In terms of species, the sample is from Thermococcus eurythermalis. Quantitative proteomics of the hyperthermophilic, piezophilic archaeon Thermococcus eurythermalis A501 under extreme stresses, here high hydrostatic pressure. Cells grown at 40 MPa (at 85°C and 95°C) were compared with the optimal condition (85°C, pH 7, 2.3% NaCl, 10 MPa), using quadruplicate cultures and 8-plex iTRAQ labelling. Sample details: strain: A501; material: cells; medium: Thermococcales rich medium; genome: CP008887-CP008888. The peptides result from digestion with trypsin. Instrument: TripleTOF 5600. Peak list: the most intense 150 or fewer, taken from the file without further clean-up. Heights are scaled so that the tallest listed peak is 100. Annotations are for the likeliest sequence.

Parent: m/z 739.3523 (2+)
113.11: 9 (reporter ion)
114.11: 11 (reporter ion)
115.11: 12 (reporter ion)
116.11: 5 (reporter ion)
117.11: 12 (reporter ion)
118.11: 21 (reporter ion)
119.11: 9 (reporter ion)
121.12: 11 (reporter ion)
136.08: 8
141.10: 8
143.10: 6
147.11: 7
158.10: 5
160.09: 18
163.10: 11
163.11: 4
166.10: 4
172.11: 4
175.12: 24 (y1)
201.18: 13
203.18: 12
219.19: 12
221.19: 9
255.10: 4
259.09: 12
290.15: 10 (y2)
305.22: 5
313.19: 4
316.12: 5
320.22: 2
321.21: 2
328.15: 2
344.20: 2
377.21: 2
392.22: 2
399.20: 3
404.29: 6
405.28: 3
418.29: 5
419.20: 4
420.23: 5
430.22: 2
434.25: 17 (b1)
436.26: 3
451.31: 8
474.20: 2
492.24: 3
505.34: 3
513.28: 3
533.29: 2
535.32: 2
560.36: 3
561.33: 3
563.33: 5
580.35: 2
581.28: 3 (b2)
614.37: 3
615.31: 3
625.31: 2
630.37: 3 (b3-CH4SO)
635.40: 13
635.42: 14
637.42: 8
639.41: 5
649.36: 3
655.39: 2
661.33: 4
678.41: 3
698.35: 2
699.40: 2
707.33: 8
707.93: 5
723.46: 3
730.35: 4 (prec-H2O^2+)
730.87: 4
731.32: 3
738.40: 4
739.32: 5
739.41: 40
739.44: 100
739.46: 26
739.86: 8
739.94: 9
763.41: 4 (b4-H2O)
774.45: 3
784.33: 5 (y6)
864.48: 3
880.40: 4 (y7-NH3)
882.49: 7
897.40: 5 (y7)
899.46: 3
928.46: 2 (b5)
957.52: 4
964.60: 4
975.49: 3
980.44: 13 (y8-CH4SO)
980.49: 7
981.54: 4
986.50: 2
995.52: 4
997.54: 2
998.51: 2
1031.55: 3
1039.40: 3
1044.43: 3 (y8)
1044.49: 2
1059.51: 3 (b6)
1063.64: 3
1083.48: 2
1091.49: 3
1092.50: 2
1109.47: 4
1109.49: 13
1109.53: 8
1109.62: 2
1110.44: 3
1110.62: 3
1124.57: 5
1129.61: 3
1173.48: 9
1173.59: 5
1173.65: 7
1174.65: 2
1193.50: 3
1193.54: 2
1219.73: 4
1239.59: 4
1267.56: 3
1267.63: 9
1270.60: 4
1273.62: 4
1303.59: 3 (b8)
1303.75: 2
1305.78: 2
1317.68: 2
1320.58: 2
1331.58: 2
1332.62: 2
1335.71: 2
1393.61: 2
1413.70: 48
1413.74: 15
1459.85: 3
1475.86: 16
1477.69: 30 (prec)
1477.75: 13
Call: (+304.21)-EM(+15.99)LSFMEDR, fairly high
Modified residues: an iTRAQ 8-plex tag on the N-terminus and oxidation on M2
Formula: C55[13C]7H100N15[15N]O21S2
Theoretical neutral mass: 1476.6896 Da
Mass error: +0.3 ppm
Bonds covered: 7 of 8
Taxon: Thermococcus eurythermalis
Order not shown by the fragments: S4-F5